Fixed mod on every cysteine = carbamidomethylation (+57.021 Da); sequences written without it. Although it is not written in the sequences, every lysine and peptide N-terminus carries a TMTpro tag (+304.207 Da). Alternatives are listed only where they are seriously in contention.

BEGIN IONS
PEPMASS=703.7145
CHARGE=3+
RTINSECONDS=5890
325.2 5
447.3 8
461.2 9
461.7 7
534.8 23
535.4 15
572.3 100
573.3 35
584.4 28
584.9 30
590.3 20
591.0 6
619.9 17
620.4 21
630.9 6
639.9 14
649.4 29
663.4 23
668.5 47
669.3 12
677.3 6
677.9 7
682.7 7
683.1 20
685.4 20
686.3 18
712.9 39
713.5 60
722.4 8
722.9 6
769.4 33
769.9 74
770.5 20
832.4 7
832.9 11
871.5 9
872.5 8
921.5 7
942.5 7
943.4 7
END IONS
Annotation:
* 572.3 = y5
* 685.4 = y6 +L
* 871.5 = y8 +DA
* 942.5 = y9 +A
* 921.5 = b6
* 584.4 = b8^2+ +FV
* 619.9 = b9^2+ +A
* 677.3 = b10^2+ +D
* 712.9 = b11^2+ +A
* 769.4 = b12^2+ +L
* 535.4 = b2-H2O
* 668.5 = b10-H2O^2+
* 573.3 = y5 13C
Sequences that fit: {"FTPSLAFVADALPDNAR": "90%"}
Mods: only the fixed ones | Cleavages seen: 6 of 16 | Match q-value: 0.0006 | Protein: Ribosome-binding factor A (rbfA, A0A291QGN7) | Residues: 88-104 | Organism: Streptomyces formicae

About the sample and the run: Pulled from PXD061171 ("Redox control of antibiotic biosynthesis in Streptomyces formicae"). Sample from Streptomyces formicae. Recorded for this sample: material: whole-cell biomass; medium: SFM agar; time: 5 days growth. The peptides result from digestion with trypsin. Recorded with CID fragmentation (instrument: Orbitrap Eclipse). Fragments were measured at unit resolution, so match them within 0.5 m/z.